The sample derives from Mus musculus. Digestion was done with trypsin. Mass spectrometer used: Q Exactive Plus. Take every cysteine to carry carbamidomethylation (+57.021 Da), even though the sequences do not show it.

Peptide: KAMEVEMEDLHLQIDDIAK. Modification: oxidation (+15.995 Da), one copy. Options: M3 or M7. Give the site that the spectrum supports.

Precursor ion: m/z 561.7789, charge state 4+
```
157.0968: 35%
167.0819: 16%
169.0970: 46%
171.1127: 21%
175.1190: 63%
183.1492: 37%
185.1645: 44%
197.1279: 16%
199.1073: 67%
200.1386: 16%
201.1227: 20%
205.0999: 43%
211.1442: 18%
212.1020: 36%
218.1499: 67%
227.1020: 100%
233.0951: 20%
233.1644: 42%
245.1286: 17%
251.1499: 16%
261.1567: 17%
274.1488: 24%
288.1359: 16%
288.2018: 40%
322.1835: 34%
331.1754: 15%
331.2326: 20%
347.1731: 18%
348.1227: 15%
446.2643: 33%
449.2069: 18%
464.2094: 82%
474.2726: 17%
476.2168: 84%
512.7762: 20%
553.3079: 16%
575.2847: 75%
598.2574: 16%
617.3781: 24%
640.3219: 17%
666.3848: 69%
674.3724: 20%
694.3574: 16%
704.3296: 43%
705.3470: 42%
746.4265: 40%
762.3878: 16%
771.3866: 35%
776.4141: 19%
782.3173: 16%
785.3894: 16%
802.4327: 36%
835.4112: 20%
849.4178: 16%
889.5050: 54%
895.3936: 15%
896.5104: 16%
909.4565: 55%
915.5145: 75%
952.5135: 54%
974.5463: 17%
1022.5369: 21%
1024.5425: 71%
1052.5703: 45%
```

Placement on M3 fits b4 at 476.2168, b5 at 575.2847 and b6 at 704.3296; placement on M7 does not. The modification lies on M3, hence KAM(ox)EVEMEDLHLQIDDIAK.

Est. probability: 99%
Annotation:
476.22 b4
915.51 y8
575.28 b5
218.15 y2
1052.57 y9
704.33 b6
802.43 y7
446.26 y4
835.41 y14++
331.23 y3
201.12 y2-NH3
674.37 y6
347.17 b3
785.39 y7-NH3
762.39 y13-NH3++
200.14 b2
348.12 internal-AM(ox)E